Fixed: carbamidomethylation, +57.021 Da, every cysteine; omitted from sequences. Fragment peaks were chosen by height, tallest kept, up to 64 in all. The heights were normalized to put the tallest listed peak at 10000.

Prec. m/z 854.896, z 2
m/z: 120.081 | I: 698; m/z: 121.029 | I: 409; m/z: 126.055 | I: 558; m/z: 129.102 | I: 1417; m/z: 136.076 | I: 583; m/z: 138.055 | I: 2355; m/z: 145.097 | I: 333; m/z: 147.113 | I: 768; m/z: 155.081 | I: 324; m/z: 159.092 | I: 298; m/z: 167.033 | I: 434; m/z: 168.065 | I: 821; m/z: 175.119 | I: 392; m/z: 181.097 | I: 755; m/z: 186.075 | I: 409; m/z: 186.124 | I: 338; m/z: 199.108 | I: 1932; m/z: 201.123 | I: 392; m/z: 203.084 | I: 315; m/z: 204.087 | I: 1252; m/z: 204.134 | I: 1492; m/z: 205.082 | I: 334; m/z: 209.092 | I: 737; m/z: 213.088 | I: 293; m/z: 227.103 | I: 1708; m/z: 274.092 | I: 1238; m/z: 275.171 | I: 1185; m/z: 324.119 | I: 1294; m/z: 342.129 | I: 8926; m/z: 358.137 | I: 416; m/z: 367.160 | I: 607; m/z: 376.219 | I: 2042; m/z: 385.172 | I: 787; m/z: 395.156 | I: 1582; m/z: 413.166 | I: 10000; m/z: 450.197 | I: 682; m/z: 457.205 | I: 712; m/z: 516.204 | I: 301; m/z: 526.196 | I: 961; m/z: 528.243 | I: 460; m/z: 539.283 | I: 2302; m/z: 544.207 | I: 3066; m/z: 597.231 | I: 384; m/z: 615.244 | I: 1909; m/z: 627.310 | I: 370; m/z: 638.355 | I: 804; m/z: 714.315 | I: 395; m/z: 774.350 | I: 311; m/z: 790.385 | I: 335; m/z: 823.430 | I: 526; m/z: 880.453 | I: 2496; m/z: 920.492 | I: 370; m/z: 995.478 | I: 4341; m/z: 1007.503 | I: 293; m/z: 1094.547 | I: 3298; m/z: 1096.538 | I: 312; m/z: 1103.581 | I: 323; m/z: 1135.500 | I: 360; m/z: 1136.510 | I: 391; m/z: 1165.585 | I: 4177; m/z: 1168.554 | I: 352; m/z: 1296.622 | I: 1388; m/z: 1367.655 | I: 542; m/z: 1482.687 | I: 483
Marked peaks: b4 = 413.166, b3 = 342.129, y10 = 995.478, y12 = 1165.585, y11 = 1094.547, b5 = 544.207, y9 = 880.453, y5 = 539.283, y4 = 376.219, a2 = 199.108, b6 = 615.244, b2 = 227.103, b4-H2O = 395.156, y2 = 204.134, y1-H2O = 129.102, y13 = 1296.622, b3-H2O = 324.119, y3 = 275.171, b5-H2O = 526.196, y6 = 638.355, a4 = 385.172, y1 = 147.113, b2-H2O = 209.092, Y immonium = 136.076, y14 = 1367.655, y8 = 823.430, y15 = 1482.687, int DGGQ = 358.137, b7 = 714.315, b6-H2O = 597.231, y2-H2O = 186.124, int AM = 203.084
Matches:
1) (+26.02)-EADAMAVDGGQVYTAGK (more likely than not)

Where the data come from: The sample comes from Dicentrarchus labrax. Conditions of this sample: material: blood serum. Digested with trypsin. These spectra were measured on Orbitrap Exploris 480.